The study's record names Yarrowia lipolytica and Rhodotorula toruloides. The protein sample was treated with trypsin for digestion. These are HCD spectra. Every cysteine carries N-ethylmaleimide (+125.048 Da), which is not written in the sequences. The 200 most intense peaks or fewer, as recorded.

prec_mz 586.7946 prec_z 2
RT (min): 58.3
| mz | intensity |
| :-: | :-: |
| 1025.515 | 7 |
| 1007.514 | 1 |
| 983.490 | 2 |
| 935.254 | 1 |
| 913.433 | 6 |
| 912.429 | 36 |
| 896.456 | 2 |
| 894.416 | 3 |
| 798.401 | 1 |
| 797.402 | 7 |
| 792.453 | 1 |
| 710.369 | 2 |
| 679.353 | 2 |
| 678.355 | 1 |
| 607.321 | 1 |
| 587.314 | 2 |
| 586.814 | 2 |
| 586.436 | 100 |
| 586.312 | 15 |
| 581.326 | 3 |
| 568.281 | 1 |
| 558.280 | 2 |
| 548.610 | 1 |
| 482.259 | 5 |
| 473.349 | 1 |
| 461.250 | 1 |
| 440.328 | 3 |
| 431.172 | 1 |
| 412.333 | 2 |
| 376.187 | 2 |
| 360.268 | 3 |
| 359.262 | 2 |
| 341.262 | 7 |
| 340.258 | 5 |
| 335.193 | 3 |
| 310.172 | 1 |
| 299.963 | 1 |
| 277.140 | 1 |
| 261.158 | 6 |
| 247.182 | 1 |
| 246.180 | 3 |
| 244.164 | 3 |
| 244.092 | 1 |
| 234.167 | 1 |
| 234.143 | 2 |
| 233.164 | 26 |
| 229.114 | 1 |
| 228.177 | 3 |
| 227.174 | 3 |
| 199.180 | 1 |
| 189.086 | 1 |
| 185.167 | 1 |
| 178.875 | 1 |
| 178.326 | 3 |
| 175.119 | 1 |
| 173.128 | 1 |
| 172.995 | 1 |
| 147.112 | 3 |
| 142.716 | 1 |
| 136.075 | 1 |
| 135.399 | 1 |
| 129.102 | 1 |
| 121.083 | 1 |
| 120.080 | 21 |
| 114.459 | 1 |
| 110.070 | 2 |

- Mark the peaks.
  y1 (147.11); y2 (234.14); y3 (335.19); y4 (482.26); y5 (581.33); y6 (710.37); y7 (797.40); y8 (912.43); y9 (1025.52); b2 (261.16); b3 (376.19); y1-H2O (129.10); y8-H2O (894.42); y9-H2O (1007.51); a2 (233.16); int(TS) (189.09); immonium F (120.08); immonium F 13C (121.08); a2 13C (234.17); y7 13C (798.40); y8 13C (913.43)

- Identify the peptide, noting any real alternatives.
  FLDSEVFTSK
Match probability: 0.99
Close rivals: none

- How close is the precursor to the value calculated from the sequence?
  The computed m/z is 586.7953; the error is therefore -1.2 ppm.

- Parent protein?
  BY PROTMAP: gi|342319290|gb|EGU11239.1| Sorting nexin-41 [Rhodotorula glutinis ATCC 204091] (FGENESH: predicted gene_1.770, A0A0K3C5G5, Rhodotorula toruloides), residues 482 to 491; the same sequence is also encoded elsewhere (other genes: 3).

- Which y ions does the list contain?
  y1, y2, y3, y4, y5, y6, y7, y8 and y9.

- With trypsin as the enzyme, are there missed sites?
  It has none.